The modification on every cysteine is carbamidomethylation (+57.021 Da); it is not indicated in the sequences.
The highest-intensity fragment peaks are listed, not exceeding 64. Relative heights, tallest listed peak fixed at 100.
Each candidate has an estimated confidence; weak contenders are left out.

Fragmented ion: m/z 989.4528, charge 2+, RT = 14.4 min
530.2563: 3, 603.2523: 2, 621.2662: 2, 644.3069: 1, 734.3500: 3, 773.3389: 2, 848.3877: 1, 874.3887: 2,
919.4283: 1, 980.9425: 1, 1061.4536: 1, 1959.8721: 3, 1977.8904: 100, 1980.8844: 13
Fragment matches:
  1977.8904 p
  734.3500 b7
  530.2563 y4
  874.3887 y7
  773.3389 y6
  603.2523 b6-H2O
  621.2662 b6
  919.4283 b9
  848.3877 b8
  980.9425 p-NH3²⁺
  644.3069 y5
Candidate peptides:
  APMASYLNAGQTENPEER, probability 90%
Modifications: none
Chemical formula: C82H128N24O31S
Theoretical neutral mass: 1976.8898 Da
Backbone bonds with an ion: 8 of 17
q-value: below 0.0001
Protein's organism: Akkermansia muciniphila
Residues the ladder does not order: A1-Y6, G10-Q11, P15-R18

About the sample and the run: Organism(s): Akkermansia muciniphila ATCC BAA-835. The sample: strain: ATCC BAA-835; treatment: monoculture; medium: BHI base medium; material: cell pellet; time: 24 h. Enzymatic digestion was performed using trypsin. Which instrument? timsTOF Pro.